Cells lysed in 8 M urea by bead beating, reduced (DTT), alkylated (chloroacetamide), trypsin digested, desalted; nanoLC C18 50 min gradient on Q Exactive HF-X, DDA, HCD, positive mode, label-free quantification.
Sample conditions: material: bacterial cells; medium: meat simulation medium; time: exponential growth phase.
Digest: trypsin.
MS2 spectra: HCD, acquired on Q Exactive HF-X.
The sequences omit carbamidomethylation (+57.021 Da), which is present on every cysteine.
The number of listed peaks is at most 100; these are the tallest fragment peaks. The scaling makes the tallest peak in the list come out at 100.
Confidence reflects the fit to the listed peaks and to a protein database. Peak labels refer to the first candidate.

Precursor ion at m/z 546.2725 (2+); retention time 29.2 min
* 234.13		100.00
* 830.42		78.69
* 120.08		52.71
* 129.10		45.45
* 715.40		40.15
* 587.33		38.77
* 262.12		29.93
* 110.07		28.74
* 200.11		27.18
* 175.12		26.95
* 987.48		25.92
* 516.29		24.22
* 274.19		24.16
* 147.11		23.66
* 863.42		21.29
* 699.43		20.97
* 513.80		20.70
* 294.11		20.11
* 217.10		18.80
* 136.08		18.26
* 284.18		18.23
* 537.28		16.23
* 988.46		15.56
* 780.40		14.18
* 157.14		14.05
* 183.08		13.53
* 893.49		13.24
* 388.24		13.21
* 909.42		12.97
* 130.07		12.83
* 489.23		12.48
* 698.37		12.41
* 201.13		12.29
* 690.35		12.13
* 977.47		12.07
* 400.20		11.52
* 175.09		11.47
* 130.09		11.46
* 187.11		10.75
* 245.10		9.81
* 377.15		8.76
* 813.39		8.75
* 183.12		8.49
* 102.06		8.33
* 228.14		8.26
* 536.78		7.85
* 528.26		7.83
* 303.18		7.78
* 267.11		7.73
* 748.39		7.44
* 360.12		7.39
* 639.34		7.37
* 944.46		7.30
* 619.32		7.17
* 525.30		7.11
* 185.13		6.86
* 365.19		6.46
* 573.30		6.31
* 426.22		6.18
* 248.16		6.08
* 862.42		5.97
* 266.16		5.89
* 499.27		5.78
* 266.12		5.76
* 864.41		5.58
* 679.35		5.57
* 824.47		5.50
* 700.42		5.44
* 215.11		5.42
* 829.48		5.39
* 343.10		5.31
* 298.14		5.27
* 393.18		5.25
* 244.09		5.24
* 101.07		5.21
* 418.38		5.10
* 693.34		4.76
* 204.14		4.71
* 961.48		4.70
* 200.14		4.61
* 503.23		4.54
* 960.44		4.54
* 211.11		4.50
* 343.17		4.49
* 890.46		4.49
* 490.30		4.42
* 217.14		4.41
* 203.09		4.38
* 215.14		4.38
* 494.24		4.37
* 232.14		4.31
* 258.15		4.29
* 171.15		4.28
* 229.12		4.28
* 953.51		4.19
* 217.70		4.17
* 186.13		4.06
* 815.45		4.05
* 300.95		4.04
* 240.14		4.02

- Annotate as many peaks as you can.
  Q immonium 101.07, F immonium 120.08, y1 175.12, a2 234.13, b2-NH3 245.10, b2 262.12, y2 274.19, b3-NH3 360.12, b3 377.15, y3 388.24, y4-NH3 499.27, y4 516.29, y5 587.33, y6-NH3 698.37, y6 715.40, y7-NH3 813.39, y7 830.42, y8 977.47

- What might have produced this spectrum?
  NFDQAQNVR
Reliability: 0.99

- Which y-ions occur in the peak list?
  y1, y2, y3, y4, y5, y6, y7 and y8.

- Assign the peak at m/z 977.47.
  m/z 977.47 is assigned as y8, that is, the last 8 residues (FDQAQNVR), charge 1+.

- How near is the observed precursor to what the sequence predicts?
  With a calculated m/z of 546.2651, the error comes to +13.6 ppm.

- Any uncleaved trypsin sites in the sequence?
  Zero missed sites.